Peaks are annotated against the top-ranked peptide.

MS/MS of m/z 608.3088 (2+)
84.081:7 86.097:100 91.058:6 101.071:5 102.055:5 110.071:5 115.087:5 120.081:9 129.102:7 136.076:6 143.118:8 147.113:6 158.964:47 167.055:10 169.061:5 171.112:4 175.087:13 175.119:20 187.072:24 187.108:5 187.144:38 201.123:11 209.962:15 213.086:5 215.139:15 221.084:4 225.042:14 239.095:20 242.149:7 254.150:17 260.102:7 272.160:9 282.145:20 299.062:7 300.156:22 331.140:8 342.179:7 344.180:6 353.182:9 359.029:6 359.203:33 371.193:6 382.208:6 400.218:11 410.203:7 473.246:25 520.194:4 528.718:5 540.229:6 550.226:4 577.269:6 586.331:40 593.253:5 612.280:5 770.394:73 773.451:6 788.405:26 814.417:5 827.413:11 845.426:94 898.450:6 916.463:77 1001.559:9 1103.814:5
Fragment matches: 86.097 [imm(L/I)]; 845.426 [y7]; 916.463 [y8]; 770.394 [y6-H2O]; 586.331 [y5]; 359.203 [y3]; 788.405 [y6]; 473.246 [y4]; 187.072 [b2]; 300.156 [b3]; 175.119 [y1]; 282.145 [b3-H2O]; 827.413 [y7-H2O]; 272.160 [a3]; 353.182 [b4-H2O]; 331.140 [AGW(ox) internal]; 143.118 [GI-CO internal]; 342.179 [y3-NH3]; 410.203 [b5-H2O]; 242.149 [GIA internal]; 260.102 [GW(ox) internal]; 898.450 [y8-H2O]; 371.193 [b4]; 169.061 [b2-H2O]; 102.055 [a1]; 612.280 [b6-H2O]; 171.112 [GI internal]
Suggested sequence: EGIAGW(ox)LNPSR 90%
Molecular formula: C53H82N16O17
Calculated monoisotopic mass: 1214.6044 Da
Precursor mass error: -1.1 ppm
Share of listed intensity explained: 64%

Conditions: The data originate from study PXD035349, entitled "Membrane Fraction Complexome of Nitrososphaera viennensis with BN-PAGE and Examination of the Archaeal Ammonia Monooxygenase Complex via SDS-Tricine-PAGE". organism=Nitrososphaera viennensis EN76. The sample: strain: EN76; material: membrane fraction; medium: freshwater medium with ammonium chloride and pyruvate; setting: continuous bioreactor culture; extract: n-dodecyl-beta-D-maltoside solubilised membrane proteins, gel bands. The protein sample was treated with trypsin for digestion. MS/MS acquired on Q Exactive HF. Note that fragments of known charge are reported as if singly charged.